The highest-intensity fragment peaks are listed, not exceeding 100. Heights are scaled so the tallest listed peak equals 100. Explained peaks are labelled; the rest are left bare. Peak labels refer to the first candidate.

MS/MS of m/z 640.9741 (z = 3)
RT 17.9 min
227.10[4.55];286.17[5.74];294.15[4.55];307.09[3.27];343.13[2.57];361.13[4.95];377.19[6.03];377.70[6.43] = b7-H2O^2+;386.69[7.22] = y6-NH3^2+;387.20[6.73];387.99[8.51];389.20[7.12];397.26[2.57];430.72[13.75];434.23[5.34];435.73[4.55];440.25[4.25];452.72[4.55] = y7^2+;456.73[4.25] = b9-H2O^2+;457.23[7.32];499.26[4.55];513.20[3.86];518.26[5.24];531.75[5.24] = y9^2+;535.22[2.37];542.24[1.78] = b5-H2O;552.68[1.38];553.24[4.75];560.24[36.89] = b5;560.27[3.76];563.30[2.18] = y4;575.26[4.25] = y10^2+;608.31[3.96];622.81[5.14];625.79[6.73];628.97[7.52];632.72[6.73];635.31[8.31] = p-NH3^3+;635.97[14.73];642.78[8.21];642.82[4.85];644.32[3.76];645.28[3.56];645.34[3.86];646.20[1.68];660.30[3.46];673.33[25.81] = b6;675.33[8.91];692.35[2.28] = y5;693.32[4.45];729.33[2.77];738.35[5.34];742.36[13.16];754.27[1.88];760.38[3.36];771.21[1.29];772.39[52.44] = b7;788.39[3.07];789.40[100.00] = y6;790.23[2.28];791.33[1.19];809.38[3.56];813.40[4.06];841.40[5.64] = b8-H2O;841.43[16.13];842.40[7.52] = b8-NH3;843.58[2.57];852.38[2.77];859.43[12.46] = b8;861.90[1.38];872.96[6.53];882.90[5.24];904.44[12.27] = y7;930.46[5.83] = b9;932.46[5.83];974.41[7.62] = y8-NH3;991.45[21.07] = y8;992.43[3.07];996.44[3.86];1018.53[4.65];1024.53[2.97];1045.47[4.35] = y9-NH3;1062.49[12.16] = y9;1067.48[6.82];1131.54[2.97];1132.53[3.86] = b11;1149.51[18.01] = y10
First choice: NRDSSLVSASDPEEMKR - 99%
Chemical formula: C76H129N25O31S | Monoisotopic mass: 1919.9007 Da | Mass error: -0.1 ppm | Backbone bonds with an ion: 9 of 16 | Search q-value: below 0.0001 | Order taken from the database: N1-S5, E14-R17

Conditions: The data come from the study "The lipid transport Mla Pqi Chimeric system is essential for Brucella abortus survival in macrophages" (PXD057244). Sample from Brucella abortus. Sample details: material: cell lysate; extract: Strep-tag affinity pull-down of MpcA (MagStrep XT beads). Proteolysis: trypsin. Mass spectrometer used: timsTOF Pro.